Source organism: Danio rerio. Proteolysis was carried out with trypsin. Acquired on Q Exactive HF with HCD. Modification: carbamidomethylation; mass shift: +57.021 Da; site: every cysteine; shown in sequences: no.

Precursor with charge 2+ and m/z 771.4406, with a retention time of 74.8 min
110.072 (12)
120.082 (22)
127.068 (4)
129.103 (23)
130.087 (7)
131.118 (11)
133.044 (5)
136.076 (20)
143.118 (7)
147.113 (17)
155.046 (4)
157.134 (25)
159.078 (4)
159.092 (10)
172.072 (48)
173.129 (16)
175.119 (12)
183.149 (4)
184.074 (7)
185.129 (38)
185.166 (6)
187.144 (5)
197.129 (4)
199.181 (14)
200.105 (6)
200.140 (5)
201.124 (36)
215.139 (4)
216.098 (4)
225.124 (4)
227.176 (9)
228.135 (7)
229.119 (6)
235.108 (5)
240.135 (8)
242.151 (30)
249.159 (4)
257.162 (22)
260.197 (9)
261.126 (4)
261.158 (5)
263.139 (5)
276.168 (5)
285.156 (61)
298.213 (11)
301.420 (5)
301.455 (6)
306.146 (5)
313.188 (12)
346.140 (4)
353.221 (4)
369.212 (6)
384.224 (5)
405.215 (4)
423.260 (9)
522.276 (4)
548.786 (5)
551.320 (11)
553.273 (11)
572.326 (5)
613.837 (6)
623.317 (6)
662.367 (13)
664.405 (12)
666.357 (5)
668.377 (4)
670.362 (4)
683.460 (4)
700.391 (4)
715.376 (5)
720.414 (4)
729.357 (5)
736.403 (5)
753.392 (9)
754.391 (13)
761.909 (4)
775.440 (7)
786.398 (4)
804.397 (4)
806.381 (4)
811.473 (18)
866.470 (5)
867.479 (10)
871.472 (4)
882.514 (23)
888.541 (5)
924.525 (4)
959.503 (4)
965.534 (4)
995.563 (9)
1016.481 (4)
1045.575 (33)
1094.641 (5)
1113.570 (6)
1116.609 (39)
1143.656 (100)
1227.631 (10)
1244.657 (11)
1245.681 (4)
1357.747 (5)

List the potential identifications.
ALLQAYAFLQYLK (confident, 99%)

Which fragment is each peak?
120.08: imm(F)
129.10: y1-H2O
130.09: y1-NH3
136.08: imm(Y)
147.11: y1
157.13: a2
185.13: b2
260.20: y2
298.21: b3
306.15: AYA internal
313.19: LQA internal
405.22: LQY internal
423.26: y3
551.32: y4
664.41: y5
811.47: y6
882.51: y7
1045.58: y8
1116.61: y9
1357.75: y11

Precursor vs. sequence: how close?
Theory gives m/z 771.4400; the error is then +0.8 ppm.